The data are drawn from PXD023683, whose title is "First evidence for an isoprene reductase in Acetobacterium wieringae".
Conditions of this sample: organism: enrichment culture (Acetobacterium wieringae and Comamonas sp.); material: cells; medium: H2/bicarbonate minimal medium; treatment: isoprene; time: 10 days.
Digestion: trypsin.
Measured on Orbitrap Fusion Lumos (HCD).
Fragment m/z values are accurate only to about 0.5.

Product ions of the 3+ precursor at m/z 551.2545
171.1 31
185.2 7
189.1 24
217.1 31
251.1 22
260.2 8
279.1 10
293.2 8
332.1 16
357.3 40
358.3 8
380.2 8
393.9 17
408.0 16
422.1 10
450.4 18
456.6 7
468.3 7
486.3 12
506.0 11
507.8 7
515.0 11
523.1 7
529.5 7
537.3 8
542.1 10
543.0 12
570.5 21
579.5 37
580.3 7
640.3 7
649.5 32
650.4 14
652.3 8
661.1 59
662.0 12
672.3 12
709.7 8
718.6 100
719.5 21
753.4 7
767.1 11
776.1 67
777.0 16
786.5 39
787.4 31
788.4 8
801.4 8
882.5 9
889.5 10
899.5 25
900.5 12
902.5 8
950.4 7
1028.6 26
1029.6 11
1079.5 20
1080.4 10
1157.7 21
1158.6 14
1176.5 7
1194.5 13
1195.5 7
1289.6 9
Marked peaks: y2 260.2, y3 357.3, y4 486.3, y5 649.5, y6 786.5, y6(2+) 393.9, y7 899.5, y7(2+) 450.4, y8 1028.6, y8(2+) 515.0, y9 1157.7, y9(2+) 579.5, y10(2+) 661.1, y11(2+) 718.6, y12(2+) 776.1, b2 217.1, b3 332.1, y4-18 468.3, y7-17 882.5, y8-18(2+) 506.0, y9-18(2+) 570.5, y12-18(2+) 767.1, a2 189.1, y3+i 358.3, y5+i 650.4, y7+i 900.5, y8+i 1029.6, y9+i 1158.6
Peptide candidates:
1. TDDYEELHYEPIK (firm)
PTMs: none; Elemental formula: C74H106N16O27; Error: +0.2 ppm; Cleavages seen: 11 of 12; Observed mass: 1650.742 Da; Order not fixed by the main ion series: I12-K13